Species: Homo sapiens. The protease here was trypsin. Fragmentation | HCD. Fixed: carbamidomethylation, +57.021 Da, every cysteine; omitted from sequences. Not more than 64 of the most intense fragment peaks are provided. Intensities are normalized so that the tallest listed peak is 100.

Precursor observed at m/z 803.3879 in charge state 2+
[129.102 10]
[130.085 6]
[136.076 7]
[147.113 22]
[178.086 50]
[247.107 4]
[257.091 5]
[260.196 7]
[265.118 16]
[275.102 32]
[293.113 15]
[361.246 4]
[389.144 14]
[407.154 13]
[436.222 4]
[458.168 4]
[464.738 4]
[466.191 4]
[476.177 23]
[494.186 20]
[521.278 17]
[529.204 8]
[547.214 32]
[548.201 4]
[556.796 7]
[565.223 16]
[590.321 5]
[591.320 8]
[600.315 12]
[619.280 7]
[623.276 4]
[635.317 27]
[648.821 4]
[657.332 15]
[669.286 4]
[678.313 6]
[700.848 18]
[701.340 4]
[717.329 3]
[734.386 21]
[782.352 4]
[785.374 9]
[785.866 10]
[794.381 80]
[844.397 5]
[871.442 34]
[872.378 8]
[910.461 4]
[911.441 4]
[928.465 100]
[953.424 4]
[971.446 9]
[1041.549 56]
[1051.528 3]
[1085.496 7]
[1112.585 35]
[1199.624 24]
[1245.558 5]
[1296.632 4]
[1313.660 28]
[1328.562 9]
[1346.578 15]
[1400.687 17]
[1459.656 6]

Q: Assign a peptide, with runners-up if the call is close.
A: [+42.0106]-YSNSALGHVNCTIK
Match probability: 99%

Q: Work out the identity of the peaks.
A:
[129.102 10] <y1-18>
[130.085 6] <y1-17>
[136.076 7] <immonium Y>
[147.113 22] <y1>
[178.086 50] <a1>
[247.107 4] <?>
[257.091 5] <?>
[260.196 7] <y2>
[265.118 16] <a2>
[275.102 32] <b2-18>
[293.113 15] <b2>
[361.246 4] <y3>
[389.144 14] <b3-18>
[407.154 13] <b3>
[436.222 4] <y7^2+>
[458.168 4] <?>
[464.738 4] <y8^2+>
[466.191 4] <a4>
[476.177 23] <b4-18>
[494.186 20] <b4>
[521.278 17] <y4>
[529.204 8] <?>
[547.214 32] <b5-18>
[548.201 4] <b5-17>
[556.796 7] <y10^2+>
[565.223 16] <b5>
[590.321 5] <?>
[591.320 8] <?>
[600.315 12] <y11^2+>
[619.280 7] <?>
[623.276 4] <b11^2+>
[635.317 27] <y5>
[648.821 4] <y12-17^2+>
[657.332 15] <y12^2+>
[669.286 4] <?>
[678.313 6] <b6>
[700.848 18] <y13^2+>
[701.340 4] <?>
[717.329 3] <?>
[734.386 21] <y6>
[782.352 4] <?>
[785.374 9] <?>
[785.866 10] <?>
[794.381 80] <prec-18^2+>
[844.397 5] <a8>
[871.442 34] <y7>
[872.378 8] <b8>
[910.461 4] <y8-18>
[911.441 4] <y8-17>
[928.465 100] <y8>
[953.424 4] <?>
[971.446 9] <b9>
[1041.549 56] <y9>
[1051.528 3] <?>
[1085.496 7] <b10>
[1112.585 35] <y10>
[1199.624 24] <y11>
[1245.558 5] <?>
[1296.632 4] <y12-17>
[1313.660 28] <y12>
[1328.562 9] <b12-18>
[1346.578 15] <b12>
[1400.687 17] <y13>
[1459.656 6] <b13>

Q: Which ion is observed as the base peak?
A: The ion y8 accounts for m/z 928.465: the last 8 residues (GHVNCTIK), charge 1+.

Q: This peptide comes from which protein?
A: Reticulon-4 (RTN4, Q9NQC3), residues 1091 to 1104.

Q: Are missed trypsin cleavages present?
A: Zero missed sites.